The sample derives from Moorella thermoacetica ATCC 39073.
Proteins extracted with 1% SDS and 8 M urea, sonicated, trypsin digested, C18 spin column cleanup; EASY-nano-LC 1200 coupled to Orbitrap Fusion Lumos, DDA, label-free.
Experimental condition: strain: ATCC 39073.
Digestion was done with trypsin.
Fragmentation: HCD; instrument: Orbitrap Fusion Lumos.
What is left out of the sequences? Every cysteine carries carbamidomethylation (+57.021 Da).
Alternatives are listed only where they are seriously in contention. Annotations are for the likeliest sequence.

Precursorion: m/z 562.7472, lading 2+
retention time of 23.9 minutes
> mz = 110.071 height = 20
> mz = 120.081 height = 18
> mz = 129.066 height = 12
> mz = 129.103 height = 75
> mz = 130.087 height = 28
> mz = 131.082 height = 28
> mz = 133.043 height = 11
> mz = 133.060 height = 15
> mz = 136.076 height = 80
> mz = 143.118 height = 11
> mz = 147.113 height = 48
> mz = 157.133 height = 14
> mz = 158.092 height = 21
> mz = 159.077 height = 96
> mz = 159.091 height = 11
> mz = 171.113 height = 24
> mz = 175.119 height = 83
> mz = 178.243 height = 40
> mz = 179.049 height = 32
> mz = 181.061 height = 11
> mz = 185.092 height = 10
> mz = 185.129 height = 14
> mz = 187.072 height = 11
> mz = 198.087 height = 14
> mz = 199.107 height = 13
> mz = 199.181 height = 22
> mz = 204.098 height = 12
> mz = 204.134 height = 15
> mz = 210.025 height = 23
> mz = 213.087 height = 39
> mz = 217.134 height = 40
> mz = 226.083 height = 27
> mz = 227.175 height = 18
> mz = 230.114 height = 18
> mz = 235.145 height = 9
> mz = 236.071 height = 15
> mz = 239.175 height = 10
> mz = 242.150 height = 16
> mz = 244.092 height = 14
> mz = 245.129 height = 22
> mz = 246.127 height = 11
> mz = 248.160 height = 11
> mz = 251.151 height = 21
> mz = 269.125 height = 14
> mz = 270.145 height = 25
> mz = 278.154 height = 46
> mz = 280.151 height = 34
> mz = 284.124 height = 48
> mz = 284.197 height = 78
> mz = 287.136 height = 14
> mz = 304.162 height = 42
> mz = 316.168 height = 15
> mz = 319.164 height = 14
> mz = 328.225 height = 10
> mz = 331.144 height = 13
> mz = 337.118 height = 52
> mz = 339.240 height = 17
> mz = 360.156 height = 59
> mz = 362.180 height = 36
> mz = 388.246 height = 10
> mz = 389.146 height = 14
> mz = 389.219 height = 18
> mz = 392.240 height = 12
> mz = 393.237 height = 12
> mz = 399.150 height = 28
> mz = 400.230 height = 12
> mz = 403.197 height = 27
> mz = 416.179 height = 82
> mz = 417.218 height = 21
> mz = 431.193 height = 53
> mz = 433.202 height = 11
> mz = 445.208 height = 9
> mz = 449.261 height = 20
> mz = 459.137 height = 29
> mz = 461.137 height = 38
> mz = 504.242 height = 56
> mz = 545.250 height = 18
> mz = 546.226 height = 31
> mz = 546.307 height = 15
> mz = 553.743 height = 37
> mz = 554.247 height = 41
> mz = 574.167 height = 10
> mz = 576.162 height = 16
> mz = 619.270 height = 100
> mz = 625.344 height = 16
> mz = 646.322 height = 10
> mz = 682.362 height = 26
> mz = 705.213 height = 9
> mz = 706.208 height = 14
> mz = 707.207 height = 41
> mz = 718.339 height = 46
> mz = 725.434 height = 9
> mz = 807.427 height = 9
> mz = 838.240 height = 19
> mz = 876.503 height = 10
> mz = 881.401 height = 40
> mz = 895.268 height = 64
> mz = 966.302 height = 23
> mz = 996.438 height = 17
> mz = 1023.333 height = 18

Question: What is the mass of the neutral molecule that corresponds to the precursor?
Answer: 1123.480 Da, obtained as 2 × (m/z − 1.00728).

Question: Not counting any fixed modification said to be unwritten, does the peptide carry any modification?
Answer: No modifications to list.

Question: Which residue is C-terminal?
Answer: That is arginine (R).

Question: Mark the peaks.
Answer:
y1 +R 175.12
y2 +E 304.16
y3 +E 433.20
y4 +A 504.24
y5 +D 619.27
y6 +V 718.34
y7 +Y 881.40
y8 +D 996.44
b2 +QD 244.09
y1-NH3 158.09
y2-NH3 287.14
y3-NH3 416.18
b2-H2O 226.08
b3-H2O 389.15
precursor-H2O++ 553.74
imm. Y 136.08
precursor-H2O++ 13C 554.25

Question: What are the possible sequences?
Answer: QDYVDAEER
Confidence: very high

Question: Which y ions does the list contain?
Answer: y1, y2, y3, y4, y5, y6, y7 and y8.

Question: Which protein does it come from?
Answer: Stage IV sporulation protein A (Moth_1319, Q2RIV7), residues 163 to 171 (not unique: other genes encoding it, 1).